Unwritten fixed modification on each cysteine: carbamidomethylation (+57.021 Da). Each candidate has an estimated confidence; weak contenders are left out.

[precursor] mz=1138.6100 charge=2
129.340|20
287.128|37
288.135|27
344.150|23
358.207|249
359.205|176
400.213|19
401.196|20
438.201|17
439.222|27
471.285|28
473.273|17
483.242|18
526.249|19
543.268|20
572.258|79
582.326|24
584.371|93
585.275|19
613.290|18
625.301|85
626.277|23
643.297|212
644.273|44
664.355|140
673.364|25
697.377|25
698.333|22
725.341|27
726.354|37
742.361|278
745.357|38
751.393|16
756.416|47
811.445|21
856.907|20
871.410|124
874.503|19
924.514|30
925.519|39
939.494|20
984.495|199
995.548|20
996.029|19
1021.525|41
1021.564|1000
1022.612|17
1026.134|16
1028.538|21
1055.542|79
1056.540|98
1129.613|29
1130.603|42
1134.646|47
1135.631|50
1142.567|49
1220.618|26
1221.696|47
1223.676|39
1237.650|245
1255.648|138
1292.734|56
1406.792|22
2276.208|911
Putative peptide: SAQLGDAVQ(+0.98)LASLPPAGDILPNK (confidence 95%)
Share of listed intensity explained: 78%
Bond coverage: 15 of 22
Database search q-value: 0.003
Protein: Chymotrypsin-like elastase family member 3A (CELA3A, P09093)
Protein positions: 132-154
Species: Homo sapiens
Order not fixed by the main ion series: S1-Q3, G5-D6, P15-A16, G17-D18, P21-K23
Identified fragments: 358.207 y3, 400.213 b4, 439.222 b5-H2O, 471.285 y4, 572.258 b6, 584.371 y5, 625.301 b7-H2O, 626.277 b7-NH3, 643.297 b7, 725.341 b8-NH3, 742.361 b8, 756.416 y7, 871.410 b9, 924.514 y9, 984.495 b10, 995.548 y20 2+, 1021.564 y10, 1055.542 b11, 1056.540 b11 iso1, 1129.613 parent-H2O 2+, 1134.646 y11, 1142.567 b12, 1221.696 y12, 1237.650 b13-H2O, 1255.648 b13, 1292.734 y13, 2276.208 parent

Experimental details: Digestion of the proteins employed trypsin.